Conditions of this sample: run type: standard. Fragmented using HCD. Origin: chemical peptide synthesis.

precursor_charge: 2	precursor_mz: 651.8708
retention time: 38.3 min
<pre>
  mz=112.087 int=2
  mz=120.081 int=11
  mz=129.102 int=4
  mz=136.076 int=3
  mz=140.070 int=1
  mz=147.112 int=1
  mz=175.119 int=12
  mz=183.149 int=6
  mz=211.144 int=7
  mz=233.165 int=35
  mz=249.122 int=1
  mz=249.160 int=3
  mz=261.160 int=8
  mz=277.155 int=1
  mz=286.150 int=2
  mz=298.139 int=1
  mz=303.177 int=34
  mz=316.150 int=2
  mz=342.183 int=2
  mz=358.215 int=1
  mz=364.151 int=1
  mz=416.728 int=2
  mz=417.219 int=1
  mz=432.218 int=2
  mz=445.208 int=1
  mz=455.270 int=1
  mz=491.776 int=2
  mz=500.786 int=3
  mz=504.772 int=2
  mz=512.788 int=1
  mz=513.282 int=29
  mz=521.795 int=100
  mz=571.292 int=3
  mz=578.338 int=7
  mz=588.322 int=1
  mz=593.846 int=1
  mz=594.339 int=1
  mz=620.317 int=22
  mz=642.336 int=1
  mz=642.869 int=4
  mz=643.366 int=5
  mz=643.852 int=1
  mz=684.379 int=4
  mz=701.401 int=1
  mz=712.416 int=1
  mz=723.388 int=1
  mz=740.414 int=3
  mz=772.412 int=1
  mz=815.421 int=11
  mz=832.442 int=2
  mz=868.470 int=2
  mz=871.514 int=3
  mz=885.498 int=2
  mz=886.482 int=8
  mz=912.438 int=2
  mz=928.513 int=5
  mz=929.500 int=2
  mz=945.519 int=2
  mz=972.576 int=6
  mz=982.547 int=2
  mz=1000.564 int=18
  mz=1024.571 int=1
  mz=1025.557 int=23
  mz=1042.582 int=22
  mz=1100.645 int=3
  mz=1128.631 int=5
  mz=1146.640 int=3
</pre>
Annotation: 112.087 [imm R-17], 120.081 [imm F], 175.119 [y1], 183.149 [int. IP-28], 211.144 [int. IP], 233.165 [a2], 261.160 [b2], 286.150 [y2-17], 303.177 [y2], 342.183 [int. PLM], 358.215 [b3], 416.728 [y6(2+)], 432.218 [y3], 455.270 [int. IPLM], 491.776 [b8-18(2+)], 500.786 [b8(2+)], 512.788 [y8-18(2+)], 513.282 [y8-17(2+)], 521.795 [y8(2+)], 571.292 [y4-17], 578.338 [y9(2+)], 588.322 [y4], 642.869 [precursor-18(2+)], 643.366 [precursor-17(2+)], 684.379 [y5-17], 701.401 [y5], 740.414 [int. PLMIRE], 815.421 [y6-17], 832.442 [y6], 871.514 [b7], 928.513 [y7-17], 945.519 [y7], 972.576 [a8], 982.547 [b8-18], 1000.564 [b8], 1024.571 [y8-18], 1025.557 [y8-17], 1042.582 [y8], 1128.631 [b9]
Matches: {"FIPLMIREQR": "secure"}
PTMs: none | Elemental formula: C59H99N17O14S | Monoisotopic mass: 1301.7278 Da | Precursor mass error: -0.6 ppm | Explained intensity: 84%